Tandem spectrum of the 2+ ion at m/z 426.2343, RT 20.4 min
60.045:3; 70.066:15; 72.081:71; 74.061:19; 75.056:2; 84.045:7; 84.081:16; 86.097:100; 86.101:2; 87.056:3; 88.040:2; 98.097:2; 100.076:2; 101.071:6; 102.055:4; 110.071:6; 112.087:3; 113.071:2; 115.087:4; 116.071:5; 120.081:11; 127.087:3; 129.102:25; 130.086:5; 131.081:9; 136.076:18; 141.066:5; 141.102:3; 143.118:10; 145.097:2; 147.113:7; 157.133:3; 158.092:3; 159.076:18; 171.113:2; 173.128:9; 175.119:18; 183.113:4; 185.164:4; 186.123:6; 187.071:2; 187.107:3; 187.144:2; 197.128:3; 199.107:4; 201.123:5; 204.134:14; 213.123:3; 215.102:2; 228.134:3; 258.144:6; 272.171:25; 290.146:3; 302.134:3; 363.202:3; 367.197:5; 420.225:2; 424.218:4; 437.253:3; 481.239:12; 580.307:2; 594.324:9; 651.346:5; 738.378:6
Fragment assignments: {"y1": 175.119, "y3": 437.253, "y4": 580.307, "y5": 651.346, "y6": 738.378, "b2": 201.123, "y1-NH3": 158.092, "y3-NH3": 420.225, "b2-H2O": 183.113, "a2": 173.128, "int(SA-CO)": 131.081, "int(SA-H2O)": 141.066, "int(SA)": 159.076, "int(AE(+14.02)-CO)": 187.107, "int(AE(+14.02))": 215.102, "int(SAE(+14.02))": 302.134, "imm. S": 60.045, "imm. V": 72.081, "imm. L/I": 86.097, "imm. R-NH3": 112.087, "imm. Y": 136.076}
Top hit: LSAE(+14.02)YVR
How sure: 0.75
Alternatives: none found
Neutral mass: 850.454 Da

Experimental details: Cleaved with trypsin. Fragmentation type: HCD.